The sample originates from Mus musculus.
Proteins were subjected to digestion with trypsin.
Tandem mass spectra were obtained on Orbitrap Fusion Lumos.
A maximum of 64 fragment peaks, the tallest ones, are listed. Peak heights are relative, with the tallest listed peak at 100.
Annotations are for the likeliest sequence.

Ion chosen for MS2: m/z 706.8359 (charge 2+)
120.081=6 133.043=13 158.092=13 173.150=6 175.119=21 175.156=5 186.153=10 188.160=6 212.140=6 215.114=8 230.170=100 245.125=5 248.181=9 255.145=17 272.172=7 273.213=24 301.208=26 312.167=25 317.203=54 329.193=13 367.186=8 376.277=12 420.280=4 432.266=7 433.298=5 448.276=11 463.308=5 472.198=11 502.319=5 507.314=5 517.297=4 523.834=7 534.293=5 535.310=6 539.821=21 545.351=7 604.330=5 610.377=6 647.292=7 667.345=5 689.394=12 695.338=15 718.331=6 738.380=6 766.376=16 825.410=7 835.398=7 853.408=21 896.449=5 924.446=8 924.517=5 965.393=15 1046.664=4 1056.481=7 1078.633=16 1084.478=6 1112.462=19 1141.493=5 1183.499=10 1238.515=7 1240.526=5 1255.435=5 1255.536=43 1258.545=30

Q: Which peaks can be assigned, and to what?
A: 175.12 is y1 +R, 272.17 is y2 +P, 329.19 is y3 +G, 647.29 is y6 +SAC(cam), 718.33 is y7 +A, 965.39 is y9 +SC(cam), 1112.46 is y10 +F, 301.21 is b1 +(tmt)-A, 448.28 is b2 +F, 535.31 is b3 +S, 695.34 is b4 +C(cam), 766.38 is b5 +A, 853.41 is b6 +S, 924.45 is b7 +A, 1084.48 is b8 +C(cam), 1141.49 is b9 +G, 158.09 is y1-NH3, 255.15 is y2-NH3, 312.17 is y3-NH3, 472.20 is y4-NH3, 517.30 is b3-H2O, 835.40 is b6-H2O, 273.21 is a1, 420.28 is a2, 507.31 is a3, 667.35 is a4, 738.38 is a5, 825.41 is a6, 896.45 is a7, 1056.48 is a8, 120.08 is F immonium, 133.04 is C(cam) immonium, 230.17 is whole tag

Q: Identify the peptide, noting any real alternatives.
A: (tmt)-AFSC(cam)ASAC(cam)GPR
Est. probability: 99%

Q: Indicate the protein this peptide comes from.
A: Keratin, type II cuticular Hb1 (Krt81, Q9ERE2), residues 11 to 21 (not unique: other genes encoding it, 2).